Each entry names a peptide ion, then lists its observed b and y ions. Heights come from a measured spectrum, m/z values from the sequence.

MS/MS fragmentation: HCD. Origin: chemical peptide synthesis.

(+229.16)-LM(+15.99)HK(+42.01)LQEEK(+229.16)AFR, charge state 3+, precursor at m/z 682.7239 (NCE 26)
1249.7102		13 <y8>
1167.6394		7 <b7>
1136.6261		8 <y7>
1008.5676		10 <y6>
936.5263		52 <b11^2+>
910.5381		9 <b5>
862.9921		9 <b10^2+>
852.4587		30 <y11^2+>
827.4736		9 <b9^2+>
797.4541		8 <b4>
778.9410		44 <y10^2+>
750.4824		9 <y4>
710.4115		52 <y9^2+>
648.8446		6 <b8^2+>
627.3486		18 <b3>
625.3588		36 <y8^2+>
584.3233		14 <b7^2+>
568.8167		22 <y7^2+>
519.8020		16 <b6^2+>
504.7874		8 <y6^2+>
490.2897		14 <b2>
455.7727		32 <b5^2+>
440.2661		99 <y5^2+>
399.2307		64 <b4^2+>
393.2245		15 <y3>
375.7448		95 <y4^2+>
343.2543		60 <b1>
322.1874		12 <y2>
175.1190		100 <y1>

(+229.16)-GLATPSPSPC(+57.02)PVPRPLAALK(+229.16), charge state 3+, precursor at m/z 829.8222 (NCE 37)
1547.9293		4 <y12>
1393.7347		4 <b12>
1290.8459		4 <y10>
1197.6135		7 <b10>
1101.1376		7 <y19^2+>
1094.7247		7 <y8>
1056.5955		4 <b19^2+>
1044.5955		23 <y18^2+>
1009.0769		23 <y17^2+>
1000.0535		7 <b18^2+>
958.5531		100 <y16^2+>
940.5301		23 <b8>
910.0267		11 <y15^2+>
866.5107		37 <y14^2+>
841.5709		30 <y6>
823.9479		7 <b14^2+>
817.9843		5 <y13^2+>
774.4683		26 <y12^2+>
756.4453		29 <b6>
645.9266		18 <y10^2+>
631.4340		10 <y4>
572.3605		99 <b4>
560.3969		7 <y3>
547.8660		16 <y8^2+>
489.3598		14 <y2>
471.3128		88 <b3>
421.2891		3 <y6^2+>
400.2757		56 <b2>
376.2757		44 <y1>
287.1917		32 <b1>

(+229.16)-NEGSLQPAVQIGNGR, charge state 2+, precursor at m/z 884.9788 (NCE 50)
1026.5417		2 <b8>
955.5046		1 <b7>
911.5057		6 <y9>
858.4518		30 <b6>
814.4530		2 <y8>
743.4158		3 <y7>
730.3933		32 <b5>
713.3759		3 <y14^2+>
644.3475		4 <y6>
617.3092		100 <b4>
530.2772		54 <b3>
516.2889		9 <y5>
473.2557		46 <b2>
403.2048		15 <y4>
346.1833		5 <y3>
344.2131		68 <b1>
232.1404		14 <y2>
175.1190		35 <y1>

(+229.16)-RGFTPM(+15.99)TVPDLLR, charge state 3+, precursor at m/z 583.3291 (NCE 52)
813.4828		5 <y7>
788.4617		3 <b5>
712.4352		14 <y6>
691.4089		5 <b4>
613.3668		39 <y5>
590.3612		7 <b3>
516.3140		17 <y4>
468.2522		6 <b6^2+>
443.2928		5 <b2>
401.2871		79 <y3>
394.7345		8 <b5^2+>
386.2713		6 <b1>
346.2081		14 <b4^2+>
307.1870		4 <y5^2+>
295.6842		4 <b3^2+>
288.2030		9 <y2>
222.1500		12 <b2^2+>
193.6393		8 <b1^2+>
175.1190		100 <y1>

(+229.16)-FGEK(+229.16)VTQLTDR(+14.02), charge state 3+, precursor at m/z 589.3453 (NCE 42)
846.4680		3 <y7>
789.4506		3 <b10^2+>
747.3995		6 <y6>
695.3986		4 <y10^2+>
681.4133		2 <b8^2+>
646.3519		2 <y5>
624.8713		9 <b7^2+>
602.3666		3 <y8^2+>
563.3027		7 <b3>
560.8420		6 <b6^2+>
518.2933		3 <y4>
510.3181		8 <b5^2+>
460.7839		11 <b4^2+>
434.2601		4 <b2>
405.2092		4 <y3>
377.2386		9 <b1>
304.1616		4 <y2>
189.1346		100 <y1>

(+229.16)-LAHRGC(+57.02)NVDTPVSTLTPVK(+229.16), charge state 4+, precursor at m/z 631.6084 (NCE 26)
976.5147		8 <b16^2+>
925.9908		10 <b15^2+>
869.4489		20 <b14^2+>
818.9250		9 <b13^2+>
786.5287		2 <y5>
775.4090		22 <b12^2+>
677.3484		20 <b10^2+>
673.4446		32 <y4>
651.3456		34 <b16^3+>
626.8245		8 <b9^2+>
617.6630		1 <b15^3+>
579.9683		1 <b14^3+>
572.3969		100 <y3>
551.3503		1 <b3>
517.2751		9 <b12^3+>
484.2523		7 <b11^3+>
475.3441		8 <y2>
451.9013		2 <b10^3+>
376.2757		14 <y1>
337.2259		16 <y4^2+>
286.7021		36 <y3^2+>

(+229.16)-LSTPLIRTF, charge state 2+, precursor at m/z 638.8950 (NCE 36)
934.5356		55 <y8>
854.5549		23 <b6>
847.5036		12 <y7>
746.4559		36 <y6>
741.4708		100 <b5>
649.4032		2 <y5>
628.3867		1 <b4>
556.3555		19 <b8^2+>
536.3191		5 <y4>
531.3340		83 <b3>
505.8316		72 <b7^2+>
430.2863		31 <b2>
423.2350		12 <y3>
343.2543		51 <b1>
267.1339		22 <y2>
166.0863		10 <y1>

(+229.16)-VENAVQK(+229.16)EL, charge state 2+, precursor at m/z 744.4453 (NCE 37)
1159.6520		49 <y8>
1030.6094		34 <y7>
916.5665		22 <y6>
870.4882		40 <b6>
845.5294		34 <y5>
746.4610		69 <y4>
742.4297		78 <b5>
678.8980		88 <b8^2+>
643.3613		76 <b4>
618.4024		54 <y3>
614.3767		69 <b7^2+>
572.3242		57 <b3>
458.2812		75 <b2>
329.2386		100 <b1>

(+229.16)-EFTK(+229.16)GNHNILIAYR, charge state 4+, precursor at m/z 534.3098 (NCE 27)
862.5145		5 <y7>
748.4716		11 <y6>
693.8801		5 <b8^2+>
654.0400		1 <b13^3+>
636.8587		16 <b7^2+>
635.3875		40 <y5>
607.3289		2 <b3>
576.0066		2 <b11^3+>
568.3292		30 <b6^2+>
538.3119		15 <b10^3+>
522.3035		32 <y4>
511.3078		3 <b5^2+>
506.2812		4 <b2>
500.6172		49 <b9^3+>
500.2903		6 <y8^2+>
482.7970		1 <b4^2+>
462.9225		100 <b8^3+>
424.9082		23 <b7^3+>
409.2194		10 <y3>
338.1823		5 <y2>
175.1190		5 <y1>

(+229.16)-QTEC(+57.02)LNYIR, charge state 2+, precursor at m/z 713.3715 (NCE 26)
1251.6241		55 <b8>
1138.5400		63 <b7>
1068.5143		71 <y8>
975.4767		68 <b6>
967.4666		17 <y7>
861.4338		29 <b5>
838.4240		41 <y6>
748.3497		38 <b4>
588.3190		44 <b3>
565.3093		10 <y4>
459.2765		12 <b2>
451.2664		9 <y3>
358.2288		72 <b1>
288.2030		9 <y2>
175.1190		100 <y1>

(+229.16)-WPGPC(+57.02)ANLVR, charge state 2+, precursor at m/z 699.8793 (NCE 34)
1224.6396		4 <b9>
1125.5713		3 <b8>
1012.4872		5 <b7>
983.5091		100 <y9>
898.4443		2 <b6>
886.4564		8 <y8>
829.4349		3 <y7>
827.4072		3 <b5>
732.3821		1 <y6>
572.3515		4 <y5>
570.3237		6 <b3>
513.3023		1 <b2>
501.3144		1 <y4>
492.2582		17 <y9^2+>
443.7318		2 <y8^2+>
416.2495		88 <b1>
415.2211		5 <y7^2+>
387.2714		2 <y3>
274.1874		2 <y2>
175.1190		21 <y1>

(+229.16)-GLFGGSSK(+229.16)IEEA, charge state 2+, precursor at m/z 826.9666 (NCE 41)
1366.7416		7 <y11>
1253.6575		27 <y10>
1106.5891		33 <y9>
1049.5676		14 <y8>
992.5461		12 <y7>
905.5141		17 <y6>
835.4511		34 <b7>
818.4821		24 <y5>
782.4427		9 <b11^2+>
748.4191		35 <b6>
717.9215		36 <b10^2+>
661.3871		32 <b5>
653.4002		16 <b9^2+>
604.3656		28 <b4>
596.8582		55 <b8^2+>
547.3442		50 <b3>
400.2757		88 <b2>
287.1917		100 <b1>

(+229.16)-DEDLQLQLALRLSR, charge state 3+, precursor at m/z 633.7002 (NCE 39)
1071.5520		3 <b7>
956.6000		3 <y8>
943.4934		12 <b6>
862.9908		15 <b13^2+>
830.4093		48 <b5>
828.5414		3 <y7>
819.4749		6 <b12^2+>
777.9517		18 <y13^2+>
762.9328		6 <b11^2+>
715.4573		6 <y6>
713.4304		9 <y12^2+>
702.3508		39 <b4>
655.9170		52 <y11^2+>
644.4202		3 <y5>
599.3749		6 <y10^2+>
589.2667		100 <b3>
535.3456		12 <y9^2+>
478.8036		6 <y8^2+>
474.2397		6 <b2>
414.7743		6 <y7^2+>
375.2350		12 <y3>
358.2323		6 <y6^2+>
345.1971		15 <b1>
262.1510		6 <y2>
175.1190		52 <y1>

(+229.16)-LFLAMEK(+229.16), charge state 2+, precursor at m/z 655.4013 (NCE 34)
967.5484		99 <y6>
934.5269		24 <b6>
820.4800		59 <y5>
805.4844		26 <b5>
707.3959		82 <y4>
674.4438		42 <b4>
636.3588		53 <y3>
603.4067		47 <b3>
505.3183		30 <y2>
490.3227		61 <b2>
376.2757		42 <y1>
343.2543		100 <b1>